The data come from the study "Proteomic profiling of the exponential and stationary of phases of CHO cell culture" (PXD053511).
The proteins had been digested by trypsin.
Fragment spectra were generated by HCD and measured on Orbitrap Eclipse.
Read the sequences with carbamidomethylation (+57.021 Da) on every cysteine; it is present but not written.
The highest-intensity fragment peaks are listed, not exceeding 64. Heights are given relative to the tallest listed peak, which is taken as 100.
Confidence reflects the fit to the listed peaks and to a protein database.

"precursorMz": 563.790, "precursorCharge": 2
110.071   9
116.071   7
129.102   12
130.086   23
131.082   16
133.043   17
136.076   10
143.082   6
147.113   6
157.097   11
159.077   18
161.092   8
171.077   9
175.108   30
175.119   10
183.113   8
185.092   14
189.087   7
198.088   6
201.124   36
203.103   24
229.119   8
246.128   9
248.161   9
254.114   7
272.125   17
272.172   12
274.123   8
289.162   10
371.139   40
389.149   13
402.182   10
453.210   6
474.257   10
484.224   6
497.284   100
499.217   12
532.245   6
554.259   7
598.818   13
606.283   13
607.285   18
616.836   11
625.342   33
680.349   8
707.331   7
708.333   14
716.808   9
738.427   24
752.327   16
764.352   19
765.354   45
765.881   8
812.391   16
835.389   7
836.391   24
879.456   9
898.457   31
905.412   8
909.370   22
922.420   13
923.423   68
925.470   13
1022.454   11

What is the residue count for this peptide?
9 residues long.

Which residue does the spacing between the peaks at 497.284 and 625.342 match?
The gap is 128.058, which matches glutamine (Q), residue mass 128.059.

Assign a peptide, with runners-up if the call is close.
EVCLQPQPR [99%]

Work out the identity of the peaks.
133.043 -> immonium C(cam); 175.119 -> y1; 201.124 -> a2; 229.119 -> b2; 272.172 -> y2; 371.139 -> b3-H2O; 389.149 -> b3; 402.182 -> int. CLQ; 484.224 -> b4-H2O; 497.284 -> y4; 625.342 -> y5; 738.427 -> y6; 898.457 -> y7
Apparently also in the isolation window: TTSAGTGGMWR, 2+, precursor 562.76. Ions: 203.103 -> b2; 606.283 -> y5; 707.331 -> y6; 764.352 -> y7; 835.389 -> y8; 922.420 -> y9